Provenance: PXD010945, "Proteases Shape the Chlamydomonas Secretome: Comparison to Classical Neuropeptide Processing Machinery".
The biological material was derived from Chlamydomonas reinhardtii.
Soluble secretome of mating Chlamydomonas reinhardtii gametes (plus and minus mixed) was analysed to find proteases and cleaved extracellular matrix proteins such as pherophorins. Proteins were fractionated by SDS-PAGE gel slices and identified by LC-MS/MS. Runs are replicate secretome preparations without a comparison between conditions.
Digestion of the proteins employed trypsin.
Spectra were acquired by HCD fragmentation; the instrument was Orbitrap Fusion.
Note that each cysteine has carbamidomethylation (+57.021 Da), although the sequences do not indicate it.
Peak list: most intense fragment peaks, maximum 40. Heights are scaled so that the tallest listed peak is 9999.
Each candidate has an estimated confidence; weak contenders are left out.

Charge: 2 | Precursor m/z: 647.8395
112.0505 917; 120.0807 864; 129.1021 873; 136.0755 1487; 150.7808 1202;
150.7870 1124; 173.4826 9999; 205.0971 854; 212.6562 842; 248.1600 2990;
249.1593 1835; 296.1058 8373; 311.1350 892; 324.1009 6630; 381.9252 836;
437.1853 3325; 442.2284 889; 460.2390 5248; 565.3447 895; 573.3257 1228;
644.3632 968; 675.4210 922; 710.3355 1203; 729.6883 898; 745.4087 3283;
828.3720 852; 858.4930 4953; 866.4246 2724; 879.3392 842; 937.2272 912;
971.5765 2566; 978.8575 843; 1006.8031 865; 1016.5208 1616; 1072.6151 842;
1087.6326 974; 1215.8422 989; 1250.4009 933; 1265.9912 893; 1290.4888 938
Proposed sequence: CYIITALPDTK
P(correct): 99%
Formula: C58H95N13O18S | Calculated monoisotopic mass: 1293.6639 Da | Explained intensity: 53% | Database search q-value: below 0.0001 | Order not shown by the fragments: C1-Y2, P8-D9, T10-K11
Assigned peaks:
ion	m/z
y1-H2O	129.10
Y immonium	136.08
y2	248.16
a2	296.11
b2	324.10
b3	437.19
y4-H2O	442.23
y4	460.24
y5	573.33
y6	644.36
y7	745.41
y8	858.49
y9	971.58